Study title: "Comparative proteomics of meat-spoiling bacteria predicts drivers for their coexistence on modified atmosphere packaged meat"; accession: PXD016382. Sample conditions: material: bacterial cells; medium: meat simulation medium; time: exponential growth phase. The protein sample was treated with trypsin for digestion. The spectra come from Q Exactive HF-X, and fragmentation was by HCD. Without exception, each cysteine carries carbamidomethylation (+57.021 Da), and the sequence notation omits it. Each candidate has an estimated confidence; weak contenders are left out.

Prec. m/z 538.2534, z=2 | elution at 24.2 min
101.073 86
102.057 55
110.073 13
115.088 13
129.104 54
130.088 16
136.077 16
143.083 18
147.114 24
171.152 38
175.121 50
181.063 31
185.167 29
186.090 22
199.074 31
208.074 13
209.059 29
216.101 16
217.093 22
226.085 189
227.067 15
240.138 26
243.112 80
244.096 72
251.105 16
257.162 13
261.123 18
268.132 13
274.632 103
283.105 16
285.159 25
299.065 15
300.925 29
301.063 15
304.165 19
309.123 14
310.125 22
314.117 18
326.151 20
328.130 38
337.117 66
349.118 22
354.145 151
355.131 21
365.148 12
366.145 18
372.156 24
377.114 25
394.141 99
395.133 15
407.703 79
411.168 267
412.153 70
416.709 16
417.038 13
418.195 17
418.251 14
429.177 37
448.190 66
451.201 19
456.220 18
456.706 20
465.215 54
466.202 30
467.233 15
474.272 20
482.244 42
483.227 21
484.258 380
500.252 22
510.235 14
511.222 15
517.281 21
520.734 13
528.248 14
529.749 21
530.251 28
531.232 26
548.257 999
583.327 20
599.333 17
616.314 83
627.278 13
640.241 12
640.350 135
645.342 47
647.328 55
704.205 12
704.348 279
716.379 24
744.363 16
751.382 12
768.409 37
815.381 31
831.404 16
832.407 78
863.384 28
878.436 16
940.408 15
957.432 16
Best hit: ENQGVPM[Oxidation]ER
Estimated probability: 99%
Runners-up: none close
Molecular formula: C42H70N14O17S; Monoisotopic mass: 1074.4764 Da; Mass error: +14.7 ppm; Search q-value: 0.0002; Protein match: UDP-N-acetylglucosamine 2-epimerase (non-hydrolyzing) (wecB, A0AAW9K2E1); Position in protein: 212-220; Organism: Carnobacterium maltaromaticum; Precursor neutral mass: 1074.492 Da; Order not shown by the fragments: E1-N2
Identified fragments:
imm(Q) 101.07
a1 102.06
y1 175.12
QG internal 186.09
a2 216.10
b2-H2O 226.09
b2-NH3 227.07
NQ internal 243.11
b2 244.10
y4(2+) 274.63
QGV internal 285.16
y2 304.17
b3-H2O 354.15
b3-NH3 355.13
b3 372.16
y7-H2O(2+) 407.70
b4-H2O 411.17
b4-NH3 412.15
y7(2+) 416.71
b4 429.18
y3 451.20
y8-NH3(2+) 465.22
y4-CH4SO 484.26
a5 500.25
b5-H2O 510.24
b5-NH3 511.22
b5 528.25
y4-H2O 530.25
y4-NH3 531.23
y4 548.26
y5-CH4SO 583.33
y6-CH4SO 640.35
y5 647.33
y6 704.35
y7-CH4SO 768.41
y7-NH3 815.38
y7 832.41
Probably mixed in: AATDAGAAAAER (2+, m/z 537.77): b2 143.08, y5 517.28, y7 645.34, y8 716.38, y9 831.40